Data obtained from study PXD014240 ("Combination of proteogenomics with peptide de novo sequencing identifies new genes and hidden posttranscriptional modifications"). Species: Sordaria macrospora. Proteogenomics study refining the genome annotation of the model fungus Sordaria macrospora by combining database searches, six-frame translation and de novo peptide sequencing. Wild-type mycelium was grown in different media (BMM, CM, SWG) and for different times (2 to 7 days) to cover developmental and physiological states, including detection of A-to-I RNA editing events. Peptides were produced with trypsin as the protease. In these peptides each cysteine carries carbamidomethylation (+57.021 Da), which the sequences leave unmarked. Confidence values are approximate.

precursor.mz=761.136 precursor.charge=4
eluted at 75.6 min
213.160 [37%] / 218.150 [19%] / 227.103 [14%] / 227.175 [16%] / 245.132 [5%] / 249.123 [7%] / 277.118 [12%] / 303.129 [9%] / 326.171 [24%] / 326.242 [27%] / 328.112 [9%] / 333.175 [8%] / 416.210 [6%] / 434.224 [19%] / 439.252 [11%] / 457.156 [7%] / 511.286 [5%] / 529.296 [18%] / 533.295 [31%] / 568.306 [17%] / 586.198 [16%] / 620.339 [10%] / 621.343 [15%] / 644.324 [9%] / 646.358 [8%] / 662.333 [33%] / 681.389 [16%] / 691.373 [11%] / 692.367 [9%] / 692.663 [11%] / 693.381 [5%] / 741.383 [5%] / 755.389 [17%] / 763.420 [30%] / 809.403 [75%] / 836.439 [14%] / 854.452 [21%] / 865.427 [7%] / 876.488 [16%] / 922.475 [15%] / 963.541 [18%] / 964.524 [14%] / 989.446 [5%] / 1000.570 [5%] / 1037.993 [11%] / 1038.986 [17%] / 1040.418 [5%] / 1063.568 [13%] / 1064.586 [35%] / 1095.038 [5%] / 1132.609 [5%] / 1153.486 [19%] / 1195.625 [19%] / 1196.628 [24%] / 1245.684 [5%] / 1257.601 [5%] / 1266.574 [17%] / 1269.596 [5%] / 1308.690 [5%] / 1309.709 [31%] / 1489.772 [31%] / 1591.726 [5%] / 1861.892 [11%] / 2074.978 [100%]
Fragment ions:
218.15: y2
333.18: y3
434.22: y4
533.30: y5
662.33: y6
809.40: y7
922.48: y8
1489.77: y13
2074.98: y18
1037.99: y18 2+
227.18: b2
529.30: b5
755.39: b7
854.45: b8
1064.59: b10
416.21: y4-H2O
644.32: y6-H2O
865.43: y15-H2O 2+
511.29: b5-H2O
836.44: b8-H2O
213.16: internal VL
227.10: internal PE
249.12: internal FE-CO
277.12: internal FE
303.13: internal SSQ
326.17: internal PEV
328.11: internal PDD
439.25: internal PEVL
457.16: internal PDDE
568.31: internal PKDNL
586.20: internal PDDEE
681.39: internal PKDNLL
Proposed sequence: LISSQPEVLPDDEEPKDNLLFEVTDAK (very high, 99%)
Modifications: none; Calculated monoisotopic mass: 3040.5128 Da; Share of listed intensity explained: 63%; Bonds covered: 14 of 26; Source protein: DAGKc domain-containing protein (SMACR_01011, A0A8S8ZV22); Location: 445-471; Organism: Sordaria macrospora; Neutral mass: 3040.515 Da; Residues whose order the peaks leave open: S3-Q5, P6-E7, D11-E14, P15-L19, A26-K27